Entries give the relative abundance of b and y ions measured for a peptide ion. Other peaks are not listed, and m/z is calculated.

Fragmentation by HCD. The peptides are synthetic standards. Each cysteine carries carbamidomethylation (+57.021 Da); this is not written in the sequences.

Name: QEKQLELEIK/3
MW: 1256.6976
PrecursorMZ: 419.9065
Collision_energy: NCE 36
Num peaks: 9
147.113 100 y1
260.197 98 y2
386.203 28 b3
389.239 19 y3
502.324 42 y4
514.262 4 b4
631.366 21 y5
744.450 4 y6
756.389 3 b6

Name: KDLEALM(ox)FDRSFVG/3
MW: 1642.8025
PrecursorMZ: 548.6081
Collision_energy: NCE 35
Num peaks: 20
175.108 50 y2
244.129 25 b2
279.150 2 b5++
335.692 5 b6++
357.213 17 b3
409.208 13 y4
409.210 13 b7++
486.256 19 b4
557.293 91 b5
565.309 17 y5
618.308 23 b10++
644.306 3 y11++
661.824 76 b11++
670.377 100 b6
680.336 30 y6
735.358 66 b12++
817.412 8 b7
827.405 89 y7
974.440 11 y8
1079.508 4 b9

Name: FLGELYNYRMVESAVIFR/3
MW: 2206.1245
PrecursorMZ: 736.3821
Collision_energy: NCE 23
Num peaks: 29
175.119 1 y1
261.160 25 b2
318.181 3 b3
322.187 1 y2
435.271 2 y3
447.224 6 b4
534.340 3 y4
560.308 4 b5
578.793 1 b9++
604.334 2 y10++
644.313 2 b10++
685.866 3 y11++
692.409 3 y6
693.847 4 b11++
723.371 1 b6
742.888 8 y12++
758.369 2 b12++
801.885 1 b13++
821.452 6 y7
824.419 25 y13++
837.403 1 b14++
837.414 1 b7
880.961 19 y14++
886.937 1 b15++
920.520 1 y8
945.483 6 y15++
973.993 100 y16++
1030.535 6 y17++
1051.560 1 y9

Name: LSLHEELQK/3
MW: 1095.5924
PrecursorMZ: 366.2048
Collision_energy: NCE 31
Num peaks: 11
147.113 35 y1
201.123 25 b2
275.171 8 y2
388.255 6 y3
392.203 100 y6++
448.745 11 y7++
492.261 37 y8++
517.298 8 y4
646.341 26 y5
709.352 19 b6
783.400 27 y6